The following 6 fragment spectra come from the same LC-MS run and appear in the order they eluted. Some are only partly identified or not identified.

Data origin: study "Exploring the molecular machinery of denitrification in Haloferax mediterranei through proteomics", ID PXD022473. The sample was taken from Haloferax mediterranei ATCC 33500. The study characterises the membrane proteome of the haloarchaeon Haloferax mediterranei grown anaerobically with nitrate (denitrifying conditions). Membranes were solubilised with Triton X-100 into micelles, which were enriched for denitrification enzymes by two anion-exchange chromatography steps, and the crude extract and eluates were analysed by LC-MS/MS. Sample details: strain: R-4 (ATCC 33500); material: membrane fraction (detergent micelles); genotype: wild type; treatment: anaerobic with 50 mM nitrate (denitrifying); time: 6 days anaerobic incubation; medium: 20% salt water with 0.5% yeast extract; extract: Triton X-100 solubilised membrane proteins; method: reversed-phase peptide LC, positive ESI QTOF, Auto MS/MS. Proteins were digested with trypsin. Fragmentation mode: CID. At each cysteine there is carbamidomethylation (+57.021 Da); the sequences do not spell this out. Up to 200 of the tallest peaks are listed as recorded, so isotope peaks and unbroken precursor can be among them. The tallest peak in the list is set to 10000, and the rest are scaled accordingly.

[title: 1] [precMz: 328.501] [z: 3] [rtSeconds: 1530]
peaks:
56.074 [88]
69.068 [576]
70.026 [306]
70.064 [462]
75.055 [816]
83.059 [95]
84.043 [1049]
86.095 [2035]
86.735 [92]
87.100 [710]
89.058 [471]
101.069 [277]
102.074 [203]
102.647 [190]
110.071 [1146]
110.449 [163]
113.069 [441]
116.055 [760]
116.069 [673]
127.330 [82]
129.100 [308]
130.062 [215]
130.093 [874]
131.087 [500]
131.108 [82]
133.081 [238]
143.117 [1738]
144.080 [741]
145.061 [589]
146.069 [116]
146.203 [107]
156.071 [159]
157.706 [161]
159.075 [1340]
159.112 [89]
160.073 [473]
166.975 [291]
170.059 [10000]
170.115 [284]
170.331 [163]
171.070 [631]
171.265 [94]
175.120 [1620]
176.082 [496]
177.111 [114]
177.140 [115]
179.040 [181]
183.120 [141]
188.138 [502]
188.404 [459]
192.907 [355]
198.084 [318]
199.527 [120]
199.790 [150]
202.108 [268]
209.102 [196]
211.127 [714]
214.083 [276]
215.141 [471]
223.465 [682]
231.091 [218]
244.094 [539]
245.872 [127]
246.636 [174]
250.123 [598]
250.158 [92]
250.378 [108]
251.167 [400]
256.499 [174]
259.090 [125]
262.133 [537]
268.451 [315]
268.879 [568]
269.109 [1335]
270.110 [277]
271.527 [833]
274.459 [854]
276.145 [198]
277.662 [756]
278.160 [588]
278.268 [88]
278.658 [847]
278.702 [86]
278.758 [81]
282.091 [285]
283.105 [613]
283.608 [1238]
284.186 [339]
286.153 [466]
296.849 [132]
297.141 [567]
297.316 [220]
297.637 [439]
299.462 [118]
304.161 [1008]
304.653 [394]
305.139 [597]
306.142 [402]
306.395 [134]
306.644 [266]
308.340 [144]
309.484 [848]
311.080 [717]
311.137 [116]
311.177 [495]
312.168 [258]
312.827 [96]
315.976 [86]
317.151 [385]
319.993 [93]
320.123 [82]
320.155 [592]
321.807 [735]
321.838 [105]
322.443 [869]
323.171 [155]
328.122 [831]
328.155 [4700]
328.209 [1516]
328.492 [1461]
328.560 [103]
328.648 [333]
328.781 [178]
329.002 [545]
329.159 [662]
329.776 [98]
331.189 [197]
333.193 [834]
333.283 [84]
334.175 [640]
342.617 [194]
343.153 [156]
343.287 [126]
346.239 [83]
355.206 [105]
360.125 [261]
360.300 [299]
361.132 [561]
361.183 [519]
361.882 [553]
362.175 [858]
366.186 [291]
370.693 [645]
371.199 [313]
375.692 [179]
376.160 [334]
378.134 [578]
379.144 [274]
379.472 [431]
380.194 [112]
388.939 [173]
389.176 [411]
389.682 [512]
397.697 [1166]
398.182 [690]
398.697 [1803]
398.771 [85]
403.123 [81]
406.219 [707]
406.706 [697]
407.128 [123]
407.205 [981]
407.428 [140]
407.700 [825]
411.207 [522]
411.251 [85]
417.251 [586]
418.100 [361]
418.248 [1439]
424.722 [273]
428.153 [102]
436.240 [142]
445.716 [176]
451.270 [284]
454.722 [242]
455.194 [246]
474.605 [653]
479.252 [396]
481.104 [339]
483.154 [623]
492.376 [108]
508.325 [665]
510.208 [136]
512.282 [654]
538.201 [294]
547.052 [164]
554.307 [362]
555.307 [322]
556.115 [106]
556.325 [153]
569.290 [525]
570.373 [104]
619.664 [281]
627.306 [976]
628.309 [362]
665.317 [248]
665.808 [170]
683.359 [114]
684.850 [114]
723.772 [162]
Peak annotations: {"512.28": "y4", "627.31": "y5", "370.69": "y6^2", "406.22": "y7^2", "244.09": "b3", "305.14": "b6^2", "454.72": "y8-18^2", "145.06": "a2", "86.10": "Imm-L/I", "110.07": "Imm-H", "371.20": "y6^2+i", "628.31": "y5+i"}
Sequence: GDALDHLDK (0.30)

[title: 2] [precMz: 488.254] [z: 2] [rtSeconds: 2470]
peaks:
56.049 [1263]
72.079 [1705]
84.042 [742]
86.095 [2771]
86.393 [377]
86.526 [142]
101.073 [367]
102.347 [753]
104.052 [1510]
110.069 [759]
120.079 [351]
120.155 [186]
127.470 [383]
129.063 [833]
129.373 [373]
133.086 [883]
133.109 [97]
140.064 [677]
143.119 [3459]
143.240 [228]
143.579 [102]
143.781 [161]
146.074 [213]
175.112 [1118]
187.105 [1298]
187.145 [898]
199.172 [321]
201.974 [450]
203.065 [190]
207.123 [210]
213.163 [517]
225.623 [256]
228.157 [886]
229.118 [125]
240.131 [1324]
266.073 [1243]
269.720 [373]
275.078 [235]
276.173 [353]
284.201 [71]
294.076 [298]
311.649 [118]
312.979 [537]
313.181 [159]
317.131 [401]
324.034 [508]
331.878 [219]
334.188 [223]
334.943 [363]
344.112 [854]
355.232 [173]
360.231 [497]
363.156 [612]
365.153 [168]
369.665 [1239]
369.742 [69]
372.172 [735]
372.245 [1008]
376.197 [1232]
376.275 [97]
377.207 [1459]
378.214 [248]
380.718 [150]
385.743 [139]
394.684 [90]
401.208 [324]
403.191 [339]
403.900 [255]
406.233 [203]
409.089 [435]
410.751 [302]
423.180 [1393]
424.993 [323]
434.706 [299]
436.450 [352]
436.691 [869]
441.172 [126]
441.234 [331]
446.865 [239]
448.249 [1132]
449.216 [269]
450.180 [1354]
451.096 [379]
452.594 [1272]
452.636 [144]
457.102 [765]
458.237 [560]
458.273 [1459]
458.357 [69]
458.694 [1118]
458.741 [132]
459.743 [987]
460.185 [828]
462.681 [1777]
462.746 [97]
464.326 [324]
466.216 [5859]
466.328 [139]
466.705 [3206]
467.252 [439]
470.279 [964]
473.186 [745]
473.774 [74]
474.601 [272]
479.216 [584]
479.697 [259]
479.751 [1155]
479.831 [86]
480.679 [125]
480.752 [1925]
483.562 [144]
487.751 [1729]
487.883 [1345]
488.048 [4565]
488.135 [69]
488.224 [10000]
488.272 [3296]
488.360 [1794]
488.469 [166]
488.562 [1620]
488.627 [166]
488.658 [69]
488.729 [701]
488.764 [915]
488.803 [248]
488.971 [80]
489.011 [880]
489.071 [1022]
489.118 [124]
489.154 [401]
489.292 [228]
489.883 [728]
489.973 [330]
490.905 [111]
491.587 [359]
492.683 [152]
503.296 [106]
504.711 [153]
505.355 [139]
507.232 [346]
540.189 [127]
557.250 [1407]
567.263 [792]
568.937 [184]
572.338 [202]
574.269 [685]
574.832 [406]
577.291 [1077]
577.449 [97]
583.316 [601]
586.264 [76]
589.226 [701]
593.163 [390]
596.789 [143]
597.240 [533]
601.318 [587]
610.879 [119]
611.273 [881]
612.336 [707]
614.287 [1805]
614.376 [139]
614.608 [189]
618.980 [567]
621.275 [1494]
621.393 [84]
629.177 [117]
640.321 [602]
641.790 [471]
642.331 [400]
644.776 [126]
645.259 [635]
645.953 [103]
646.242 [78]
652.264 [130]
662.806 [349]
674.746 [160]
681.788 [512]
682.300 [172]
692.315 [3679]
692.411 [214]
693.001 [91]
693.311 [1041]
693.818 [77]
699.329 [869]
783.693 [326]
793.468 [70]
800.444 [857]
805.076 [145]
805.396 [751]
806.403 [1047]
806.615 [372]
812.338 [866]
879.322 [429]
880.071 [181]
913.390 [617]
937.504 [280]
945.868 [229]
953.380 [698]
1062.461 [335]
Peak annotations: {"377.21": "y3", "448.25": "y4", "577.29": "y5", "692.32": "y6", "805.40": "y7", "459.74": "y8^2", "394.68": "y7-17^2", "143.12": "a2", "86.10": "Imm-L/I", "378.21": "y3+i"}
Sequence: GLLDEATTR (0.85)
Mods: none
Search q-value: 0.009
Order not shown by the fragments: T7-R9

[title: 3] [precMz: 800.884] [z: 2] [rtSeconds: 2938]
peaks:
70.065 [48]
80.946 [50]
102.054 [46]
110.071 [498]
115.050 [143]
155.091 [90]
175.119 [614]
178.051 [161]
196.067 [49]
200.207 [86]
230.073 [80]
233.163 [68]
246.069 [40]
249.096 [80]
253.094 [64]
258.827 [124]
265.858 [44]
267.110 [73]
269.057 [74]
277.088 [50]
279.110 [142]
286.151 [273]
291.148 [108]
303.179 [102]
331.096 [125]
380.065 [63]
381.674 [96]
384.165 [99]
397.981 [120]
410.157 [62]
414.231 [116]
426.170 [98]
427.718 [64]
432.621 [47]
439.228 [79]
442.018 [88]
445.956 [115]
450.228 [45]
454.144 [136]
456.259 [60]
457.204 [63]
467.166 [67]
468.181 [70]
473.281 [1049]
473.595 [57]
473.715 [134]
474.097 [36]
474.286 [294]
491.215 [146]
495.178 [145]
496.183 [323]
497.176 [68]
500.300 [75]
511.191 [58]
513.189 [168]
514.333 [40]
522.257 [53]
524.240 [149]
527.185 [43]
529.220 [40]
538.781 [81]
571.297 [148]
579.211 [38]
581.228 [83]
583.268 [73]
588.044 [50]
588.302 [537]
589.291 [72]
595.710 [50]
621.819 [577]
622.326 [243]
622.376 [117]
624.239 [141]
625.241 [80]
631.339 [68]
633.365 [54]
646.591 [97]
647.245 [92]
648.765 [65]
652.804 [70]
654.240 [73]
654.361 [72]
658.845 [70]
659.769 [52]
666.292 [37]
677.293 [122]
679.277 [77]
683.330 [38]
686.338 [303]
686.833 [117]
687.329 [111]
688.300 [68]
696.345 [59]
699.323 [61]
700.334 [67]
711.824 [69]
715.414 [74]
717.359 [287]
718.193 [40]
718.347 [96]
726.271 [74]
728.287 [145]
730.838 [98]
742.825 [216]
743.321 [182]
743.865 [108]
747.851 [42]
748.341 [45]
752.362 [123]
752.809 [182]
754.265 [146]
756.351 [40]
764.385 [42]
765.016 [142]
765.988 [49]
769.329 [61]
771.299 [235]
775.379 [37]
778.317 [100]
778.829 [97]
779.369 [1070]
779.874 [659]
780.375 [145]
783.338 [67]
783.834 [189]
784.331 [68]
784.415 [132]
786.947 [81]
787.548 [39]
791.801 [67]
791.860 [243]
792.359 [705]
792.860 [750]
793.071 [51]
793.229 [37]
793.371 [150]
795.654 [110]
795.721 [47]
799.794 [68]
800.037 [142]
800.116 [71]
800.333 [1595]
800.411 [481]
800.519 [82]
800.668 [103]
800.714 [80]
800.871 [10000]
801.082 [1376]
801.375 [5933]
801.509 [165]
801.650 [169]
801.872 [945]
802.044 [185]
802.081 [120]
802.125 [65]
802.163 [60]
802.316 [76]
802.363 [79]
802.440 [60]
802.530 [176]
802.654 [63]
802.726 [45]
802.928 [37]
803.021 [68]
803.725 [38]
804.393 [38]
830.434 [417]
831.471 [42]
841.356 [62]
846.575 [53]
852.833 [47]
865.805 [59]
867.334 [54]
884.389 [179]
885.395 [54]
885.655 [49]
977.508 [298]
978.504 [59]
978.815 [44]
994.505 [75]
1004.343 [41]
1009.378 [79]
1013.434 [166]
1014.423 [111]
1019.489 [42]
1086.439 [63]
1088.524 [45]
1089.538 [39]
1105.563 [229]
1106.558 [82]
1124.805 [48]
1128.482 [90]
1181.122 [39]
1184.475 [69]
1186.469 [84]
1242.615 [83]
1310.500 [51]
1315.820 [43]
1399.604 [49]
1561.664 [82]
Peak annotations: none made
Sequence: unidentified

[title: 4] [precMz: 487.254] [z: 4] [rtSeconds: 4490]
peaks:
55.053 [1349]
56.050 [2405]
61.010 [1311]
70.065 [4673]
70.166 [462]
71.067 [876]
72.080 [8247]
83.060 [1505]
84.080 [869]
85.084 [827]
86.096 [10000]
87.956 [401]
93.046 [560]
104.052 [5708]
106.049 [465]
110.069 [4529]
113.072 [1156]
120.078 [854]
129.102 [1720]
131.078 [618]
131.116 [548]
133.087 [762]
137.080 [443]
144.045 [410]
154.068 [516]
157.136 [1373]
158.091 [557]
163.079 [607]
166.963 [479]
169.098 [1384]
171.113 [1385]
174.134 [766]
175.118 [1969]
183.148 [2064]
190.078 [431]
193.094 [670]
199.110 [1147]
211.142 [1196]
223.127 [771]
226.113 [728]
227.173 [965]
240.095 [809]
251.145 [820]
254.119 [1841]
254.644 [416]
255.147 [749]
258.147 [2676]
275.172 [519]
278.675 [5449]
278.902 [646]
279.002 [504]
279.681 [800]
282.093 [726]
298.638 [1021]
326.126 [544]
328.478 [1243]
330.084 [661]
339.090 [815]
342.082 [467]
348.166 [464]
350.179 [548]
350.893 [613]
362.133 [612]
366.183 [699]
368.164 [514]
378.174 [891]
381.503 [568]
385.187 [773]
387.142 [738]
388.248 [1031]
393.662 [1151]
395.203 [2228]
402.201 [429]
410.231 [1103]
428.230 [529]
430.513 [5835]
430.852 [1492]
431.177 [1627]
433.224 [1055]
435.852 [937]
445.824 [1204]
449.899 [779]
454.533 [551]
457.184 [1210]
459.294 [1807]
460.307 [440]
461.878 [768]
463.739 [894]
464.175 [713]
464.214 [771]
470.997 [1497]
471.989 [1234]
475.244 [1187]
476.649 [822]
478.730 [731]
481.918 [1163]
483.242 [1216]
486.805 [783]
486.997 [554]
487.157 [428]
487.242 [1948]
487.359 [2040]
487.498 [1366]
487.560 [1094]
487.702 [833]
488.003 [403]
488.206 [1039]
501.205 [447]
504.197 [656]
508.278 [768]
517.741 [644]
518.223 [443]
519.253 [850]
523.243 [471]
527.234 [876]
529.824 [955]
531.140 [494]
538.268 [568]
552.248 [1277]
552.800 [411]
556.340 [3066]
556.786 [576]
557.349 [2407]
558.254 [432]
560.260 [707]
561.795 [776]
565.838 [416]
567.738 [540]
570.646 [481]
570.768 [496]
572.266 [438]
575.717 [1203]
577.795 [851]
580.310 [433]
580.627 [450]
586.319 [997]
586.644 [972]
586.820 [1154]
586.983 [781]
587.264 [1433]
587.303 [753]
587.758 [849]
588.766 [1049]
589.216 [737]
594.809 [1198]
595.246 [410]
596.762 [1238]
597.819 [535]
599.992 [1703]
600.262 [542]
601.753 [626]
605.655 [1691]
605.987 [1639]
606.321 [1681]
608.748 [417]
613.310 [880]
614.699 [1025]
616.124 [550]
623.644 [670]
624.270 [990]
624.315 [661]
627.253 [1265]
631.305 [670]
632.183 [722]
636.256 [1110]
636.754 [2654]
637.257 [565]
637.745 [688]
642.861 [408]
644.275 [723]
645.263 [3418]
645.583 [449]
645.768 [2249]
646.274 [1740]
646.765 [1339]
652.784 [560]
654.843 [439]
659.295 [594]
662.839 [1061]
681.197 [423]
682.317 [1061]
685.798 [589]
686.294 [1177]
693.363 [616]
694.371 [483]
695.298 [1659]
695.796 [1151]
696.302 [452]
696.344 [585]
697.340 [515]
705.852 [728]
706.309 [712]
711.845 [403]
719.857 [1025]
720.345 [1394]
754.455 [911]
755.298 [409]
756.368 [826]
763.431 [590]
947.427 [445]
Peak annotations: none made
Sequence: no peptide assigned

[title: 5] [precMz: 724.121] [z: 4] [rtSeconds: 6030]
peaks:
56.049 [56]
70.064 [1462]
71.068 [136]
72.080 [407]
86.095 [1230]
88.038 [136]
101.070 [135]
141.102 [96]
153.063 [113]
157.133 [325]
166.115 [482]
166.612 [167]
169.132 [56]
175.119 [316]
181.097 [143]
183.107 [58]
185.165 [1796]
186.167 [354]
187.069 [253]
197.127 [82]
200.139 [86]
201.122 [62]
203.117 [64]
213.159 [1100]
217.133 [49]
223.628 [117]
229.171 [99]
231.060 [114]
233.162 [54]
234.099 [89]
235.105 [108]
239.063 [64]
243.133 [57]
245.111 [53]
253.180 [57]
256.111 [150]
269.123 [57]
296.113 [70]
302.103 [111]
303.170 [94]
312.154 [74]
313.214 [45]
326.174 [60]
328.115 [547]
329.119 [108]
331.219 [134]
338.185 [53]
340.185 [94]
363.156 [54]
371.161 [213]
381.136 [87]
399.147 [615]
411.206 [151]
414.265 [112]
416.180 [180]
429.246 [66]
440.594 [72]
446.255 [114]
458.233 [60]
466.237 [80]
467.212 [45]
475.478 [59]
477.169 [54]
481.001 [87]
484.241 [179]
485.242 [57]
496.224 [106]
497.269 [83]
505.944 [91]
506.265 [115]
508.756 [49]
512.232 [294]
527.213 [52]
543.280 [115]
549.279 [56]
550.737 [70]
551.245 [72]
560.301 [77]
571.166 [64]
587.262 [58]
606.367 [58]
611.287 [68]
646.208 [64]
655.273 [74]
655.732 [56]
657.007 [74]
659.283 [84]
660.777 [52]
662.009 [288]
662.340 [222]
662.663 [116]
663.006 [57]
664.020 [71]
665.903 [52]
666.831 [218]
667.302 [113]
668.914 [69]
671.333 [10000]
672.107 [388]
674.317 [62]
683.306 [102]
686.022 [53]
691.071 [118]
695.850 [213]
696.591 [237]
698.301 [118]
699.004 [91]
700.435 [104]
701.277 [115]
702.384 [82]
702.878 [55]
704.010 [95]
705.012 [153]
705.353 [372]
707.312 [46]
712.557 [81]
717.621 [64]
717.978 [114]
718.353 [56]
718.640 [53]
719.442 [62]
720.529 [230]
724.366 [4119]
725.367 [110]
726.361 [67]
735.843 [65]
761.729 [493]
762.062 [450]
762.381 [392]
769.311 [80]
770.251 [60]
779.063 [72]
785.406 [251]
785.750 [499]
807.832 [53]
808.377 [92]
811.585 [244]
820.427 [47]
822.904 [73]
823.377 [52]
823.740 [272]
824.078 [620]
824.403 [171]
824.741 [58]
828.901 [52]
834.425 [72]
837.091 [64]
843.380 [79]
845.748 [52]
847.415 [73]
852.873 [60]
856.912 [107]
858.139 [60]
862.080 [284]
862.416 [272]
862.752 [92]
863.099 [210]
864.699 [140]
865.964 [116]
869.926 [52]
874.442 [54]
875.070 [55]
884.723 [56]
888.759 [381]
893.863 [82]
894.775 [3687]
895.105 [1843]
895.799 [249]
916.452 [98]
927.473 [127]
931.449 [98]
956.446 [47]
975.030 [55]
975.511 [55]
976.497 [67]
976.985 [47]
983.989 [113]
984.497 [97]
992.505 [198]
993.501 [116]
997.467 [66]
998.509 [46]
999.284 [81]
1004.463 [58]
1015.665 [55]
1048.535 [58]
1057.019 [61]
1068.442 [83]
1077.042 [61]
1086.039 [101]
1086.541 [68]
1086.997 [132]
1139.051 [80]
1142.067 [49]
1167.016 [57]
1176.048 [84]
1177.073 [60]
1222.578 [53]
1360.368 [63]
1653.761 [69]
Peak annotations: {"175.12": "y1", "331.22": "y2", "166.12": "y2^2", "446.26": "y3", "223.63": "y3^2", "508.76": "y8^2", "505.94": "y12^3", "822.90": "y13^2", "992.51": "y16^2", "662.01": "y16^3", "1057.02": "y17^2", "705.01": "y17^3", "1142.07": "y19^2", "761.73": "y19^3", "785.41": "y20^3", "823.74": "y21^3", "862.08": "y22^3", "927.47": "y24^3", "695.85": "y24^4", "213.16": "b2", "998.51": "y8-18", "983.99": "y16-17^2", "1048.54": "y17-17^2", "1077.04": "y18-17^2", "865.96": "b16-18^2", "185.17": "a2", "312.15": "int VPD", "328.12": "int PDD", "340.19": "int EPL", "512.23": "int PDDAL", "70.06": "Imm-P", "72.08": "Imm-V", "86.10": "Imm-L/I", "88.04": "Imm-D", "71.07": "Imm-P+i", "186.17": "a2+i", "329.12": "int PDD+i", "662.34": "y16^3+i", "705.35": "y17^3+i", "762.06": "y19^3+i", "824.08": "y21^3+i", "862.42": "y22^3+i", "862.75": "y22^3+2i", "984.50": "y16-17^2+i"}
Sequence: IVPDDALGEPLEEIRTEVNELDDRR (0.85)
Mods: none
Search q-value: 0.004
Order not shown by the fragments: L7-G8, P10-E12, I14-E17, V18-D22

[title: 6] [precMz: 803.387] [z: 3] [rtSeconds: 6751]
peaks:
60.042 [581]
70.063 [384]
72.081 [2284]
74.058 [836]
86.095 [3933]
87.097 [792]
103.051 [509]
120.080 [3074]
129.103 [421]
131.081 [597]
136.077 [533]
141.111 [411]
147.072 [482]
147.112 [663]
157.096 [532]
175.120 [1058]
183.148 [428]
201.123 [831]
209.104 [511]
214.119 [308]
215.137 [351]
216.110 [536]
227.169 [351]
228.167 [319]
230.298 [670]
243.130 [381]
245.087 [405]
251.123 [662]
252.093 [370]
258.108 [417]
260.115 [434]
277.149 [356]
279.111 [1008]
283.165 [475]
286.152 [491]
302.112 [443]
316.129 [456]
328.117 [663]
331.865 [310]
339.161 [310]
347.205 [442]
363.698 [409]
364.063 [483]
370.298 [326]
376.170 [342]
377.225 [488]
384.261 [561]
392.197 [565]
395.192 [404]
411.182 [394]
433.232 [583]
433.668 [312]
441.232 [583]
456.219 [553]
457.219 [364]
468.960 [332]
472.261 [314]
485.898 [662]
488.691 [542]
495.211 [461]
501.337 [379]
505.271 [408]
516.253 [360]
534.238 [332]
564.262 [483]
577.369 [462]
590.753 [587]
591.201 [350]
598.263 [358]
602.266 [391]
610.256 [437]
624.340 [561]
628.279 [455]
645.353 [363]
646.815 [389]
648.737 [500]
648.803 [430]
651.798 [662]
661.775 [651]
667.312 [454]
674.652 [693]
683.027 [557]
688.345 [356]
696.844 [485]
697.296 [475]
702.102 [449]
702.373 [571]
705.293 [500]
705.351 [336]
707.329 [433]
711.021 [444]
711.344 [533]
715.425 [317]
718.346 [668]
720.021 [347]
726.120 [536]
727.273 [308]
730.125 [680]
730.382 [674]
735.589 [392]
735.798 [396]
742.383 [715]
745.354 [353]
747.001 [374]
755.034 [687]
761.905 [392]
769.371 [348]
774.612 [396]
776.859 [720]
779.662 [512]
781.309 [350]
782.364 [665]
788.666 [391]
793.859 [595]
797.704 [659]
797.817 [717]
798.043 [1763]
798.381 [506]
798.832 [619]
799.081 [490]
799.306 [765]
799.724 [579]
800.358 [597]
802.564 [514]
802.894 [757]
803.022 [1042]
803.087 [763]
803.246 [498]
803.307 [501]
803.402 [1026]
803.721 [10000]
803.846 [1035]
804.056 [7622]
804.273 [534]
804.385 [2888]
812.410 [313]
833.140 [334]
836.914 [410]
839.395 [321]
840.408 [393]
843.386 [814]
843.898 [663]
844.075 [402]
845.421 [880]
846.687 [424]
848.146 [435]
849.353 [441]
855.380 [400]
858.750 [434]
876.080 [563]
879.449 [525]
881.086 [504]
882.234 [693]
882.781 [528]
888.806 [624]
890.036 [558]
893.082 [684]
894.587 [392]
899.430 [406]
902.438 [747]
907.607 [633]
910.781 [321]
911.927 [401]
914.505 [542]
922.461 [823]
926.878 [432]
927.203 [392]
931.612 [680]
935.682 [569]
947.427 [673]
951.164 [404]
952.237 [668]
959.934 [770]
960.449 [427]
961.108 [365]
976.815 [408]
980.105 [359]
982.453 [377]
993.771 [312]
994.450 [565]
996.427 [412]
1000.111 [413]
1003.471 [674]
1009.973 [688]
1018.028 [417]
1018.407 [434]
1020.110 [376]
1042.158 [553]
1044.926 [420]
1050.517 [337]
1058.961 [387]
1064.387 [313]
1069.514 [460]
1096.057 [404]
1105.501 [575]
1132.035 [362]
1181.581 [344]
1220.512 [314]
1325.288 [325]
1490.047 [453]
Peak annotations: none made
Sequence: not identified